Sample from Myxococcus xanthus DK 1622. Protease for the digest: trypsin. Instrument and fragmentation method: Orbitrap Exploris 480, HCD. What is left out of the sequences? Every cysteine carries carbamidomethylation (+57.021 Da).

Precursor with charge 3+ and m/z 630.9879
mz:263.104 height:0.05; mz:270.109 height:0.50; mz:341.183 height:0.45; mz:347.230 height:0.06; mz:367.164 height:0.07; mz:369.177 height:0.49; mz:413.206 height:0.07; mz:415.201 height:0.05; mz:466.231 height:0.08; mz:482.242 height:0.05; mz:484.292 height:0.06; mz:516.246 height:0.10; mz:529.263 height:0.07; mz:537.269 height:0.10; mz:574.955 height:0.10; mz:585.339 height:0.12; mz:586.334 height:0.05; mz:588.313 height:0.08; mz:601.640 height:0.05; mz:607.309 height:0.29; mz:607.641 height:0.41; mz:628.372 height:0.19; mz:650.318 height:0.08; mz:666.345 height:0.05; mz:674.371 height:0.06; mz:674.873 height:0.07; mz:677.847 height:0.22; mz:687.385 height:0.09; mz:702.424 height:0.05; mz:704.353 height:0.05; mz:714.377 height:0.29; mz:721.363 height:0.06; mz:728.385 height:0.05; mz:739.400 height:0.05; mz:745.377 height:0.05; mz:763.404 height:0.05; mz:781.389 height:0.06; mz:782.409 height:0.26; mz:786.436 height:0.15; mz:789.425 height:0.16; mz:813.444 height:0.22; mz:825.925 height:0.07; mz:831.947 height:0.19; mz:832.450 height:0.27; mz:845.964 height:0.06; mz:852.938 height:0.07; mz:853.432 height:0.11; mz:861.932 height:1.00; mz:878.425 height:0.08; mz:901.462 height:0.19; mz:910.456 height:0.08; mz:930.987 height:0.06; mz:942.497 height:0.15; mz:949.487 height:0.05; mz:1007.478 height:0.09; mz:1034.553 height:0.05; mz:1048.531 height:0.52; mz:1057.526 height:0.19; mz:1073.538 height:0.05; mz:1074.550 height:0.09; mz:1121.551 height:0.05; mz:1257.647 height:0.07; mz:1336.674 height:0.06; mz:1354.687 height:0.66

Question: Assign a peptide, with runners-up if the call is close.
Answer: APPGDVPSLDEVETHLSK
Confidence: 0.99

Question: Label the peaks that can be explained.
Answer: y16^2 = 861.932, y12 = 1354.687, int(PGD) = 270.109, int(PGDV) = 369.177, y17^3 iso1 = 607.641, y17^3 = 607.309, y6 = 714.377, y12^2 = 677.847, y7 = 813.444, y9 = 1057.526, y17-H2O^2 = 901.462, y8 = 942.497, y5 = 585.339, y16-NH3^2 = 853.432, y16^3 = 574.955, b6 = 537.269, int(PPGDV) = 466.231, y17^2 = 910.456, int(PSLD) = 413.206, y11 = 1257.647, y16-H2O^2 = 852.938, int(PPGD) = 367.164, y9^2 = 529.263, b8 = 721.363, y12-H2O = 1336.674, y4 = 484.292, y3 = 347.230